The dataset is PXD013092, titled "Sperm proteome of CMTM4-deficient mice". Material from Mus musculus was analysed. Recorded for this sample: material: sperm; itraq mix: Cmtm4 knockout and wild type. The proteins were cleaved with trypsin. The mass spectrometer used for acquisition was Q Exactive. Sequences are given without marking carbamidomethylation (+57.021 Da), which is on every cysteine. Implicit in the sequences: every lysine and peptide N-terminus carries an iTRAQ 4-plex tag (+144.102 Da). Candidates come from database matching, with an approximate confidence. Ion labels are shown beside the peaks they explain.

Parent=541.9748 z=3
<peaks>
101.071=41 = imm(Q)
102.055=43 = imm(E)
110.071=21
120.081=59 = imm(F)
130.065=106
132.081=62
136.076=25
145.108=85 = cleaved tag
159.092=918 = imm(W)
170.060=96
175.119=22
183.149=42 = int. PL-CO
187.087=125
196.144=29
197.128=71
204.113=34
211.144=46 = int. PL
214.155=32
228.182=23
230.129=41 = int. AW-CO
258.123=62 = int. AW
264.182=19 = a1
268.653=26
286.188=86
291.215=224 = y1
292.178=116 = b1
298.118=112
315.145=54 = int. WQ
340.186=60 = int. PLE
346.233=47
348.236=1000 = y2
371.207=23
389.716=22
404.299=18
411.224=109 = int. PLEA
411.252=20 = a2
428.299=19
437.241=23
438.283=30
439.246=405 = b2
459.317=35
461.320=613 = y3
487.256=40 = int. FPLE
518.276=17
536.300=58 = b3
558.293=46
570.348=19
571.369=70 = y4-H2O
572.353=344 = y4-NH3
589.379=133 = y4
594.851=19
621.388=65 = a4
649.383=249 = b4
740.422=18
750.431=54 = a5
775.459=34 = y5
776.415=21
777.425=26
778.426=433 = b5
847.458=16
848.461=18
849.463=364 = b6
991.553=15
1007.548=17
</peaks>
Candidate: FFPLEAWQIGK
Confidence: 99%
Next best: none close
PTMs: only the fixed ones
Elemental formula: C75[13C]6H118N16[15N]2O17
Calculated mass: 1622.9064 Da
Mass error: -2.4 ppm
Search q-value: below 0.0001
Measured neutral mass: 1622.903 Da